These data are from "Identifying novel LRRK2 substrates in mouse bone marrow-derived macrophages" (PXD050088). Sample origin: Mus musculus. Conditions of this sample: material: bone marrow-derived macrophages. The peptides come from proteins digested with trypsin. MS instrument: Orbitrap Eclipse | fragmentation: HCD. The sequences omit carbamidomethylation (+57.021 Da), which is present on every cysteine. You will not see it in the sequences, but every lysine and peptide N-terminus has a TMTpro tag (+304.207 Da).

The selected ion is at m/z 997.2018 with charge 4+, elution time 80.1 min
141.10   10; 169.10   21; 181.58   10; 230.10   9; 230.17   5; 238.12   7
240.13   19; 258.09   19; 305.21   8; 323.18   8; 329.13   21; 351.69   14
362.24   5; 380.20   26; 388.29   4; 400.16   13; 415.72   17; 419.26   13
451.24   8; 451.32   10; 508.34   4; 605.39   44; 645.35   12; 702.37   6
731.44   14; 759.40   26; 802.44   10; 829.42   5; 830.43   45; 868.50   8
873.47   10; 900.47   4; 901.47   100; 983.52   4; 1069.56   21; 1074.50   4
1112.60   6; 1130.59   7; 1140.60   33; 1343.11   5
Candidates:
  GGPEGGAAPAAPCAAGSGPADTEM[+15.9949]EEVFDHGS[+79.9663]PGK (0.99)
Chemical formula: C152[13C]14H256N41[15N]4O62PS2
Calculated monoisotopic mass: 3984.7793 Da
Error: -0.3 ppm
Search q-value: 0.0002
Protein match: SWI/SNF-related matrix-associated actin-dependent regulator of chromatin subfamily A member 5 (Smarca5, Q91ZW3)
Protein positions: 34-68
Observed mass: 3984.778 Da
Peak identities: 141.10 [internal AP-CO], 169.10 [internal AP], 230.10 [internal PC-CO], 240.13 [internal AAP], 258.09 [internal PC], 305.21 [cleaved tag], 329.13 [internal APC], 362.24 [b(1)], 400.16 [internal FDH], 419.26 [b(2)], 451.32 [y(1)], 508.34 [y(2)], 605.39 [y(3)], 645.35 [b(4)], 702.37 [b(5)], 731.44 [y(5)-H3PO4], 759.40 [b(6)], 802.44 [a(7)], 829.42 [y(5)], 830.43 [b(7)], 868.50 [y(6)-H3PO4], 873.47 [a(8)], 901.47 [b(8)], 983.52 [y(7)-H3PO4], 1069.56 [b(10)], 1074.50 [y(17)-H3PO4++], 1112.60 [a(11)], 1130.59 [y(8)-H3PO4], 1140.60 [b(11)]